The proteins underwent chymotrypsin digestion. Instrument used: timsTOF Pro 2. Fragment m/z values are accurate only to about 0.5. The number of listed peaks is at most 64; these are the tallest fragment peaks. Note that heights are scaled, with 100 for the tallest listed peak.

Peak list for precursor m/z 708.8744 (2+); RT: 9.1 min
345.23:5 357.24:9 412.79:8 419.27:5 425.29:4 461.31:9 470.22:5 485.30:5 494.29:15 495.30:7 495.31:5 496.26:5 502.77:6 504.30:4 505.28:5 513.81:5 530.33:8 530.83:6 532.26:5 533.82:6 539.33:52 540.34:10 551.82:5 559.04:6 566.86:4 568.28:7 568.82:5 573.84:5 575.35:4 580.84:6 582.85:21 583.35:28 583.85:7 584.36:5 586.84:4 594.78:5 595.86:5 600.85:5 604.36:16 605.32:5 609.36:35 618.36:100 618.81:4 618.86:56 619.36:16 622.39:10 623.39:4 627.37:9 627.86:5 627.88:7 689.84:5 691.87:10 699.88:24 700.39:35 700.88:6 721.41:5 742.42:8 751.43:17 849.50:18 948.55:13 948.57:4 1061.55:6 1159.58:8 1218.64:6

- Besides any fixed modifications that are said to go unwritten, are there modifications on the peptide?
  No, there is none to report.

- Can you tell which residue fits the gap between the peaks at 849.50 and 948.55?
  Delta = 99.05; match: valine (V) (residue mass 99.07).

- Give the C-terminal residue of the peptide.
  The residue is tyrosine (Y).

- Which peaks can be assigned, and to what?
  y_5	568.28
y_10	1159.58
b_3 +KEV	357.24
b_4 +H	494.29
b_5 +K	622.39
b_7 +QV	849.50
b_8 +V	948.55
b_9(2+) +E	539.33
b_10(2+) +S	582.85
b_11(2+) +A	618.36
b_5-H2O	604.36
b_11-NH3	1218.64
b_11-H2O(2+)	609.36
p-H2O(2+)	699.88
b_5 13C	623.39

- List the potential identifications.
  KEVHKQVVESAY (confidence 99%)

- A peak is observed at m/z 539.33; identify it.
  The ion b_9(2+) gives the peak at m/z 539.33; it corresponds to the first 9 residues (KEVHKQVVE), charge 2+.

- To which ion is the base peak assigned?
  m/z: 618.36 | Ion: b_11(2+) | Description: the first 11 residues (KEVHKQVVESA), charge 2+